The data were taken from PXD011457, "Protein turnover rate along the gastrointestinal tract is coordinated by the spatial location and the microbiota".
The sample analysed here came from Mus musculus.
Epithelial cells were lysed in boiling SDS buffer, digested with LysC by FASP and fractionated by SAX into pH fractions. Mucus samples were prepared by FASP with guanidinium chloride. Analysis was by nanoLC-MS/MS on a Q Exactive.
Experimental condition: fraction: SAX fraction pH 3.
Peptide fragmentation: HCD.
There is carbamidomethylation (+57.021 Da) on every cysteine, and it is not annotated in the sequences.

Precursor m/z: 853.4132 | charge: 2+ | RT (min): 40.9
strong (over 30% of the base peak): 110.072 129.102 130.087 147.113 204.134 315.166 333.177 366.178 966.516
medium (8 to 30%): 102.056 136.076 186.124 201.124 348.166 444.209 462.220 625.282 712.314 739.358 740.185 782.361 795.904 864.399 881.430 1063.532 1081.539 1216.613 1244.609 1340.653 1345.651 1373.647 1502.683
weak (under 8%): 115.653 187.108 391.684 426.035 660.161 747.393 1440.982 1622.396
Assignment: DLHMERVISYEEGK - 0.99
Chemical formula: C73H116N20O25S
Precursor error: -1.3 ppm
Explained intensity: 90%
Bond coverage: 11 of 13
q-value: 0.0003
Order not shown by the fragments: M4-R6
Matched peaks:
204.134,y2
315.166,y3-18
129.102,y1-18
110.072,immonium H
366.178,b3
130.087,y1-17
147.113,y1
333.177,y3
444.209,y4-18
712.314,y6
136.076,immonium Y
1081.539,b9
462.220,y4
186.124,y2-18
1216.613,a10
1345.651,a11
1063.532,b9-18
1340.653,y11
1373.647,b11
201.124,a2
739.358,y12^2
1244.609,b10
348.166,b3-18
782.361,b6
102.056,immonium E
625.282,y5
1502.683,b12
881.430,b7
795.904,y13^2
864.399,b7-17
187.108,y2-17